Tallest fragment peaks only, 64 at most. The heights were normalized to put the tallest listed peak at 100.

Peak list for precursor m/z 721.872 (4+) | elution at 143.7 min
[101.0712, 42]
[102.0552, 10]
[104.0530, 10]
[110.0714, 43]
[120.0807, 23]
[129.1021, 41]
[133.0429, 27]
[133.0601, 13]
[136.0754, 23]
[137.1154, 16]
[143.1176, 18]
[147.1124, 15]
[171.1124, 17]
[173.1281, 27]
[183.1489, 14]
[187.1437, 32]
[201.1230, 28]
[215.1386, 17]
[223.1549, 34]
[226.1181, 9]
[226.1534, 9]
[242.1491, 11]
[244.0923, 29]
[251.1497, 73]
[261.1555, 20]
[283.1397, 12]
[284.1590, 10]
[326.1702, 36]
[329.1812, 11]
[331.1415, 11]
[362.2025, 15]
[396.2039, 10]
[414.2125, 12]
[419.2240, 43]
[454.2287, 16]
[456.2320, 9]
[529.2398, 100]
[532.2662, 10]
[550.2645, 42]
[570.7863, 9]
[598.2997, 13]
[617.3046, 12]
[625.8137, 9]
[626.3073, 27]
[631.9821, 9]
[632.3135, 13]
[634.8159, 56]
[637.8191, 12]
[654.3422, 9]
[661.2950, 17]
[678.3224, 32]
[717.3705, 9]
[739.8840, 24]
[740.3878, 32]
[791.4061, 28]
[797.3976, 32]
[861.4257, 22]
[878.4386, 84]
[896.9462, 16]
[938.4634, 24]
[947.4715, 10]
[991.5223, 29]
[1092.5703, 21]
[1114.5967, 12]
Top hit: HLYDPKLGTDQPLDQATISLQMGTNK (prob. 99%)
Molecular formula: C125H202N34O42S
Monoisotopic mass: 2883.4437 Da
Neutral mass: 2883.459 Da
Residues the ladder does not order: H1-L2, P5-D10, P12-L13
Annotation:
Imm-Q	101.0712
Imm-M	104.0530
Imm-H	110.0714
y1-H2O	129.1021
Imm-Y	136.0754
internal LG-CO	143.1176
y1	147.1124
internal LG	171.1124
internal IS-CO	173.1281
internal TI-CO	187.1437
internal IS	201.1230
internal TI	215.1386
a2	223.1549
internal QP	226.1181
internal PK	226.1534
internal LQ	242.1491
internal DQ	244.0923
b2	251.1497
y2	261.1555
internal PLD	326.1702
internal SLQ	329.1812
y3	362.2025
y7 2+	396.2039
b3	414.2125
y4	419.2240
internal DQPL	454.2287
b4	529.2398
y5	550.2645
b10 2+	570.7863
b16 3+	598.2997
b11-H2O 2+	625.8137
b11-NH3 2+	626.3073
b17 3+	631.9821
b17 3+ M+1	632.3135
b11 2+	634.8159
y12-NH3 2+	637.8191
y6-NH3	661.2950
y6	678.3224
precursor-H2O 4+	717.3705
b13 2+	739.8840
b13 2+ M+1	740.3878
y7	791.4061
b14 2+	797.3976
b15 2+	861.4257
y8	878.4386
b16 2+	896.9462
b17-H2O 2+	938.4634
b17 2+	947.4715
y9	991.5223
y10	1092.5703

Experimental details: Source species: Homo sapiens. The study characterizes the proteome of organ-confined prostate tumors and adjacent non-malignant prostate tissue from formalin-fixed paraffin-embedded radical prostatectomy specimens. Each sample was spiked with a Super-SILAC reference and fractionated before LC-MS/MS; this part holds a subset of the tumor and non-malignant samples. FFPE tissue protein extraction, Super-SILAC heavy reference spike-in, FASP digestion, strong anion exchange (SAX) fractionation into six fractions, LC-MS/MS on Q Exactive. Experimental condition: material: prostate tissue (FFPE radical prostatectomy); extract: whole cell protein extract, SAX fractionated; method: Super-SILAC spike-in reference, Q Exactive. Proteins were digested with trypsin. The spectra were recorded with HCD fragmentation.